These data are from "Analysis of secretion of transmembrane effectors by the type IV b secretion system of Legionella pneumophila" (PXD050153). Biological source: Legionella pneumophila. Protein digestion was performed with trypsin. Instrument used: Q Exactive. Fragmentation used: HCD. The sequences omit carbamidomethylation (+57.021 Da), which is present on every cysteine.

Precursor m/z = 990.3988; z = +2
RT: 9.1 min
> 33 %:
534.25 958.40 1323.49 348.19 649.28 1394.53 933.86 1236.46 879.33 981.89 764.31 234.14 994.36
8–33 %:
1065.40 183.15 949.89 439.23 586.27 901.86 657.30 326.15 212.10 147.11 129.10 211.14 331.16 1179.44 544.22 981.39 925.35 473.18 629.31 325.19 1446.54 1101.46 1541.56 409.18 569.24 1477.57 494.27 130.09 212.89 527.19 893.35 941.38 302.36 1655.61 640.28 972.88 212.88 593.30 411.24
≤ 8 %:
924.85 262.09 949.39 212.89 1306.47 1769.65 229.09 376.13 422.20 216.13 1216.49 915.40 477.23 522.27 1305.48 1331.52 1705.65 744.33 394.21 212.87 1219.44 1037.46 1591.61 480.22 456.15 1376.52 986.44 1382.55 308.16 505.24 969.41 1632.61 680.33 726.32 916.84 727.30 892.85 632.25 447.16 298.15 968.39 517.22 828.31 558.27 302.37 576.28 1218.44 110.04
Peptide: LPNNM(+15.99)ASGNADDDDGENSK (99%)
Mods: oxidation on M5
Molecular formula: C75H118N24O37S
Theoretical neutral mass: 1978.7810 Da
Error: +1.0 ppm
Share of listed intensity explained: 88%
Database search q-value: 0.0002
Precursor neutral mass: 1978.783 Da
Cleavage: one end was not made by the enzyme
Stretches of unproven order: none
Marked peaks: 129.10 (y1-H2O), 130.09 (y1-NH3), 147.11 (y1), 183.15 (a2), 211.14 (b2), 212.10 (internal PN), 216.13 (y2-H2O), 229.09 (internal NN), 234.14 (y2), 262.09 (internal NM(+15.99)), 308.16 (b3-NH3), 325.19 (b3), 326.15 (internal PNN), 331.16 (y3-NH3), 348.19 (y3), 376.13 (internal NNM(+15.99)), 411.24 (a4), 422.20 (b4-NH3), 439.23 (b4), 447.16 (internal NNM(+15.99)A), 473.18 (internal PNNM(+15.99)), 477.23 (y4), 517.22 (y5-NH3), 522.27 (b5-CH4SO), 534.25 (y5), 544.22 (internal PNNM(+15.99)A), 558.27 (a5), 569.24 (b5-NH3), 586.27 (b5), 593.30 (b6-CH4SO), 629.31 (a6), 632.25 (y6-NH3), 640.28 (b6-NH3), 649.28 (y6), 657.30 (b6), 680.33 (b7-CH4SO), 726.32 (b7-H2O), 727.30 (b7-NH3), 744.33 (b7), 764.31 (y7), 828.31 (y16(2+)), 879.33 (y8), 901.86 (y18-CH4SO(2+)), 915.40 (b9), 924.85 (y18-H2O(2+)), 925.35 (y18-NH3(2+)), 933.86 (y18(2+)), 958.40 (parent-CH4SO(2+)), 969.41 (b10-NH3), 981.39 (parent-H2O(2+)), 981.89 (parent-NH3(2+)), 986.44 (b10), 994.36 (y9), 1037.46 (b11-CH4SO), 1065.40 (y10), 1101.46 (b11), 1179.44 (y11), 1216.49 (b12), 1218.44 (y12-H2O), 1219.44 (y12-NH3), 1236.46 (y12), 1305.48 (y13-H2O), 1306.47 (y13-NH3), 1323.49 (y13), 1331.52 (b13), 1376.52 (y14-H2O), 1382.55 (b14-CH4SO), 1394.53 (y14), 1446.54 (b14), 1477.57 (y15-CH4SO), 1541.56 (y15), 1591.61 (y16-CH4SO), 1632.61 (b16), 1655.61 (y16), 1705.65 (y17-CH4SO), 1769.65 (y17)